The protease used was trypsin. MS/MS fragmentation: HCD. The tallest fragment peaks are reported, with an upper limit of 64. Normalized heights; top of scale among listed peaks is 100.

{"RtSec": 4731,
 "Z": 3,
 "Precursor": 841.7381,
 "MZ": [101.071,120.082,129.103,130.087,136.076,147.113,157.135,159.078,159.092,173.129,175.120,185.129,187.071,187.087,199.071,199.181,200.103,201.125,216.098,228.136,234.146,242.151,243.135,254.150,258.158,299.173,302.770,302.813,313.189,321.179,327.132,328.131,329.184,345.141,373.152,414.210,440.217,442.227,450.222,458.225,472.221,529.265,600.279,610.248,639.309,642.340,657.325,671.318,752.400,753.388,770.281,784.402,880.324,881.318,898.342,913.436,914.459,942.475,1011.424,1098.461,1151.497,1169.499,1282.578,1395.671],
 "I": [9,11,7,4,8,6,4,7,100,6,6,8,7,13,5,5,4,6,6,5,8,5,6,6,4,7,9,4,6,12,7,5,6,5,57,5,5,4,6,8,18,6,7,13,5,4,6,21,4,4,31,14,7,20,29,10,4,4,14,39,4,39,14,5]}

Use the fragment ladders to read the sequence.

Precursor m/z 841.7381, charge 3+, neutral mass 2522.192 Da.

The y ions, taken from the C-terminus, build up from water plus a proton (19.018):
y1 147.113: +128.095 = K
y2 234.146: +87.033 = S
y3 321.179: +87.033 = S
y4 450.222: +129.043 = E
y5 610.248: +160.026 = C(+57.02)
y6 770.281: +160.033 = C(+57.02)
y7 898.342: +128.061 = Q
y8 1011.424: +113.082 = L/I
y9 1098.461: +87.037 = S
y10 1169.499: +71.038 = A
y11 1282.578: +113.079 = L/I
y12 1395.671: +113.093 = L/I
End of the y ladder to MH+: 1127.53 = a gap, left open

b series, N-terminal end first, starting from the mass of a proton (1.007):
b? 187.071: +186.064 = a gap that could be W, or A + D, or E + G
b? 373.152: +186.081 = W
b? 472.221: +99.069 = V
b? 600.279: +128.058 = Q
b? 671.318: +71.039 = A
b? 784.402: +113.084 = L/I
b? 913.436: +129.034 = E

Joining the ladders at b 913.436 and y 1395.671: 215.10 = a gap that could be N + T, or Q + S

Result: (186.064 Da)WVQALE(215.10 Da)LLASLQC[Carbamidomethyl]C[Carbamidomethyl]ESSK, incomplete where a mass is shown. Any L could be I.

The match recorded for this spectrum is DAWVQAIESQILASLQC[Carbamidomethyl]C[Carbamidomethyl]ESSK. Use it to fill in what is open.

The gap of 186.064 is DA, calculated 186.064.
The gap of 215.10 is SQ, calculated 215.091.
Total: 2522.178 Da calculated, 2522.192 Da from the precursor.

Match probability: 99%
Assignments: 147.113: y1, 234.146: y2, 321.179: y3, 450.222: y4, 610.248: y5, 770.281: y6, 898.342: y7, 1011.424: y8, 1098.461: y9, 1169.499: y10, 1282.578: y11, 1395.671: y12, 187.071: b2, 373.152: b3, 472.221: b4, 600.279: b5, 671.318: b6, 784.402: b7, 913.436: b8, 129.103: y1-18, 130.087: y1-17, 880.324: y7-18, 881.318: y7-17, 1151.497: y10-18, 159.078: a2, 157.135: AI-28 internal, 173.129: SL-28 internal, 185.129: AI internal, 200.103: QA internal, 201.125: SL internal, 216.098: SQ internal, 228.136: VQ internal, 242.151: QI internal, 243.135: IE internal, 299.173: VQA internal, 313.189: QAI internal, 327.132: ESQ-18 internal, 329.184: SQI internal, 345.141: ESQ internal, 458.225: IESQ internal, 101.071: Imm-Q, 159.092: Imm-W